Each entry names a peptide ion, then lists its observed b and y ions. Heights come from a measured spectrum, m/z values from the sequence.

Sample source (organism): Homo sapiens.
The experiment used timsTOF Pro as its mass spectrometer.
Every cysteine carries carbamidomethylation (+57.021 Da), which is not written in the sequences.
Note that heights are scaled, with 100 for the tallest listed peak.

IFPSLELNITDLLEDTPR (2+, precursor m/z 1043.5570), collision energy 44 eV
261.160 [55%] b_2,
373.219 [87%] y_3,
445.245 [56%] b_4,
488.246 [56%] y_4,
558.329 [72%] b_5,
617.289 [64%] y_5,
687.371 [76%] b_6,
730.373 [100%] y_6,
800.455 [31%] b_7,
843.457 [76%] y_7,
914.498 [87%] b_8,
958.484 [44%] y_8,
1027.582 [40%] b_9,
1059.532 [45%] y_9,
1172.616 [55%] y_10,
1286.659 [54%] y_11,
1356.741 [48%] b_12,
1399.743 [36%] y_12,
1469.825 [43%] b_13,
1528.785 [46%] y_13

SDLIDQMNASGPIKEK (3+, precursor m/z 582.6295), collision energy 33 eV
517.334 [62%] y_4,
614.387 [41%] y_5,
758.441 [100%] y_7,
829.478 [34%] y_8,
943.521 [69%] y_9,
1074.561 [48%] y_10

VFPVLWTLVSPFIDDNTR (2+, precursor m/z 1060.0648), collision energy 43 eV
344.197 [100%] b_3,
620.263 [90%] y_5,
742.429 [63%] b_6,
880.416 [52%] y_7,
977.469 [39%] y_8,
1055.629 [50%] b_9,
1163.569 [60%] y_10

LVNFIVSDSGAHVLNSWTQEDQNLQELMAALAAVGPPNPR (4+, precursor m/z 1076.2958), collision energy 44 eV
474.271 [42%] b_4,
483.267 [26%] y_4,
580.320 [53%] y_5,
587.355 [33%] b_5,
637.342 [100%] y_6,
686.424 [30%] b_6,
736.410 [50%] y_7,
807.447 [41%] y_8,
827.433 [35%] b_16(2+),
878.484 [36%] y_9,
888.483 [15%] b_8,
991.568 [32%] y_10,
1062.605 [21%] y_11,
1157.061 [49%] b_21(2+),
1264.683 [44%] y_13

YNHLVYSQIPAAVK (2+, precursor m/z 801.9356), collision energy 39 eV
388.255 [70%] y_4,
415.172 [83%] b_3,
485.308 [50%] y_5,
528.257 [88%] b_4,
598.392 [83%] y_6,
627.325 [78%] b_5,
790.388 [76%] b_6,
813.483 [67%] y_8,
877.420 [48%] b_7,
976.546 [68%] y_9,
1005.479 [74%] b_8,
1075.615 [62%] y_10,
1118.563 [49%] b_9,
1188.699 [100%] y_11,
1286.653 [45%] b_11,
1357.690 [83%] b_12

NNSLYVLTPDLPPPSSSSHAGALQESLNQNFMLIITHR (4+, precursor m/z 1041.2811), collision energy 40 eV
316.125 [86%] b_3,
413.226 [70%] y_3,
429.209 [69%] b_4,
592.273 [100%] b_5,
691.341 [46%] b_6,
804.425 [39%] b_7,
883.518 [45%] y_7,
905.473 [67%] b_8,
1144.630 [22%] y_9,
1332.151 [9%] b_26(2+),
1466.740 [80%] y_27(2+)

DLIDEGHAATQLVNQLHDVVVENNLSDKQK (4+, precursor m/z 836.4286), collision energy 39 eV
229.118 [68%] b_2,
342.202 [44%] b_3,
403.266 [34%] y_3,
457.229 [55%] b_4,
518.293 [68%] y_4,
538.273 [71%] y_9(2+),
576.270 [62%] b_11(2+),
605.325 [59%] y_5,
632.812 [62%] b_12(2+),
643.293 [37%] b_6,
718.409 [55%] y_6,
739.368 [39%] b_14(2+),
744.389 [58%] y_13(2+),
780.352 [45%] b_7,
803.397 [42%] b_15(2+),
832.452 [42%] y_7,
851.389 [31%] b_8,
869.460 [97%] y_15(2+),
922.427 [43%] b_9,
933.489 [33%] y_16(2+),
985.982 [57%] b_18(2+),
990.511 [55%] y_17(2+),
1035.516 [70%] b_19(2+),
1040.045 [52%] y_18(2+),
1075.538 [44%] y_9,
1085.050 [100%] b_20(2+),
1134.585 [69%] b_21(2+),
1151.533 [38%] b_11,
1174.606 [6%] y_10,
1199.106 [51%] b_22(2+),
1363.685 [32%] b_13

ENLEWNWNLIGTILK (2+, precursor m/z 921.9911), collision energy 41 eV
244.093 [77%] b_2,
474.329 [93%] y_4,
531.350 [100%] y_5,
644.434 [85%] y_6,
786.342 [58%] b_6,
871.561 [36%] y_8,
972.421 [50%] b_7,
1171.683 [62%] y_10